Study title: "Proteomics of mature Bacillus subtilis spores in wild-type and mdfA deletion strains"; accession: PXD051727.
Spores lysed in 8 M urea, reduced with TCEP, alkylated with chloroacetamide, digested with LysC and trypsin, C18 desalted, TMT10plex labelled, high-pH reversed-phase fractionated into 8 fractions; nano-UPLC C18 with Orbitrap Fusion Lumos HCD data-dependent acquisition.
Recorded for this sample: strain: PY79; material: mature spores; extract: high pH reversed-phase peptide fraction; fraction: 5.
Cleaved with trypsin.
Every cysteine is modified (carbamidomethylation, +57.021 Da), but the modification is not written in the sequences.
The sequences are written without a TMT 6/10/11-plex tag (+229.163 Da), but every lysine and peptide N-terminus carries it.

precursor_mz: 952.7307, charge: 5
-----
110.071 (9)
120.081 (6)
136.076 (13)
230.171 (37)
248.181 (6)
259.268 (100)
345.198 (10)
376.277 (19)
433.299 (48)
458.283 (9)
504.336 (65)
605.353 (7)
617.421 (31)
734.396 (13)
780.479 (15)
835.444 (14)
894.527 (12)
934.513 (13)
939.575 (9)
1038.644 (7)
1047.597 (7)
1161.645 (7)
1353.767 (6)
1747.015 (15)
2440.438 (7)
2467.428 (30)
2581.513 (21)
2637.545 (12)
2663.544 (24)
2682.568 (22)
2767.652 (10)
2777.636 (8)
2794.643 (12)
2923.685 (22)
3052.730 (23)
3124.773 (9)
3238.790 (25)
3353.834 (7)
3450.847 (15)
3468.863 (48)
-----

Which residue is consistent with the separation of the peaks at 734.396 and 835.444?
The gap equals 101.048 and corresponds to threonine (T), which has a residue mass of 101.048.

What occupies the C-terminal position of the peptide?
Lysine (K).

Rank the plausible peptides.
1. DLFETVLNVEKPKHELTIEEADNDLDGLNYLAGK, 0.90

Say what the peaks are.
y1+ at 376.277 | y2+ at 433.299 | y3+ at 504.336 | y4+ at 617.421 | y5+ at 780.479 | y6+ at 894.527 | b1+ at 345.198 | b2+ at 458.283 | b3+ at 605.353 | b4+ at 734.396 | b5+ at 835.444 | b6+ at 934.513 | b7+ at 1047.597 | b8+ at 1161.645 | b11+ at 1747.015 | b15+ at 2467.428 | b18+ at 2794.643 | b19+ at 2923.685 | b20+ at 3052.730 | b22+ at 3238.790 | y24-NH3+ at 3353.834 | b17-H2O+ at 2663.544 | b18-NH3+ at 2777.636 | b24-NH3+ at 3450.847 | imm H at 110.071 | imm F at 120.081 | imm Y at 136.076 | cleaved tag at 230.171

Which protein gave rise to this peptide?
Glucose-6-phosphate isomerase (pgi, P80860), residues 323 to 356.

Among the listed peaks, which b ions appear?
b1, b2, b3, b4, b5, b6, b7, b8, b11, b15, b18, b19, b20 and b22.

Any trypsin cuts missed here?
Yes: after K13 (1 in all).